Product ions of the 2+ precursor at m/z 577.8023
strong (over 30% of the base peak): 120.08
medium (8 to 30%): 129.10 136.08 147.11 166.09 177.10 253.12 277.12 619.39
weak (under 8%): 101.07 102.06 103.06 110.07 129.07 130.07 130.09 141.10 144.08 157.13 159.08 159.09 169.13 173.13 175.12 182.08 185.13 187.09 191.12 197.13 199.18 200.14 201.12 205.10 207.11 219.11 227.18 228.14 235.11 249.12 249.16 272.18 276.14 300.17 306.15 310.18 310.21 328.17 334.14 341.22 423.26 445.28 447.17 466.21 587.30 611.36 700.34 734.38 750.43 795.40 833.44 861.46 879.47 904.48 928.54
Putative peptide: AGFEMPVLYK (confident, 99%)
Modifications: none | Molecular formula: C55H83N11O14S | Matched intensity: 61% | Taxon: Candida albicans | Neutral mass: 1153.590 Da | Termini: one end was not made by the enzyme
Peak annotations:
Imm-F: 120.08
y5+: 619.39
Imm-Y: 136.08
y1-H2O+: 129.10
internal FE: 277.12
y1+: 147.11
internal GF-CO: 177.10
y6+: 750.43
y3+: 423.26
internal PVL: 310.21
y7+: 879.47
internal PV: 197.13
internal FE-CO: 249.12
y2+: 310.18
b3+: 276.14
y1-NH3+: 130.09
internal PV-CO: 169.13
a2+: 101.07
internal GF: 205.10
b2+: 129.07
y7-H2O+: 861.46
Imm-E: 102.06
internal GFE: 334.14
internal MPV: 328.17

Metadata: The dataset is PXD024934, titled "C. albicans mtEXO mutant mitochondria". This one is from Candida albicans. The digest was prepared with trypsin. Instrument: LTQ Orbitrap Elite, HCD.